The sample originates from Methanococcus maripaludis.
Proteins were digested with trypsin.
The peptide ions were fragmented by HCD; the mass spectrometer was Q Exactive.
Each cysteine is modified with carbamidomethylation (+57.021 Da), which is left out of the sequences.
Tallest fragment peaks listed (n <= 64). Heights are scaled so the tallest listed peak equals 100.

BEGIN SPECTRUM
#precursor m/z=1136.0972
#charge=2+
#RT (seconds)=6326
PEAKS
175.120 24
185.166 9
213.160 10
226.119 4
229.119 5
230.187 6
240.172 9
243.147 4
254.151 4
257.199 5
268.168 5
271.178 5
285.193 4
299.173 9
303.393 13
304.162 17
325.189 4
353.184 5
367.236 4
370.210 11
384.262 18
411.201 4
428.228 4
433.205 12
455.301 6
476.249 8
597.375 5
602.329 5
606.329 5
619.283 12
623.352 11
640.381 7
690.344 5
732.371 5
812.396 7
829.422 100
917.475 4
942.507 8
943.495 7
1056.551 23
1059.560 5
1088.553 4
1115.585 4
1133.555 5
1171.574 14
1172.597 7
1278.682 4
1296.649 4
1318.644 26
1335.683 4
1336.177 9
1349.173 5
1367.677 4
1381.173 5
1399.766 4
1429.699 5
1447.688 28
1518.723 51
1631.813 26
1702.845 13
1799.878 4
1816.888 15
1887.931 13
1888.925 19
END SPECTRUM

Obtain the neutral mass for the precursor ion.
Multiplying (m/z − 1.00728) by 2 gives a neutral mass of 2270.180 Da.

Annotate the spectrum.
y1 +R = 175.120 | y2 +E = 304.162 | y3 +E = 433.205 | y4 +W = 619.283 | y5 +L = 732.371 | y6 +P = 829.422 | y7 +I = 942.507 | y8 +N = 1056.551 | y9 +D = 1171.574 | y10 +F = 1318.644 | y11 +E = 1447.688 | y12 +A = 1518.723 | y13 +L = 1631.813 | y14 +A = 1702.845 | y15 +N = 1816.888 | y16 +A = 1887.931 | b2 +IV = 213.160 | b3 +K[Carbamyl] = 384.262 | b4 +A = 455.301 | b6 +NA = 640.381 | y6-NH3 = 812.396 | y15-NH3 = 1799.878 | b3-NH3 = 367.236 | b6-NH3 = 623.352 | a2 = 185.166 | int(K[Carbamyl]A) = 243.147 | int(VK[Carbamyl]) = 271.178 | int(NAL) = 299.173 | int(NIP) = 325.189 | int(ANAL) = 370.210 | int(K[Carbamyl]ANA) = 428.228 | y16 isotope = 1888.925

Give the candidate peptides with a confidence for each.
IVK[Carbamyl]ANALAEFDNIPLWEER, good

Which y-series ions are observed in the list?
y1, y2, y3, y4, y5, y6, y7, y8, y9, y10, y11, y12, y13, y14, y15 and y16.

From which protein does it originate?
Adenylosuccinate lyase (HNP85_000675, A0A8T4H0C0), residues 296 to 314 (shared; other genes: 11).

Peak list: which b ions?
b2, b3, b4 and b6.

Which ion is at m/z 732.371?
The ion at m/z 732.371 is y5, corresponding to the last 5 residues (LWEER), charge 1+.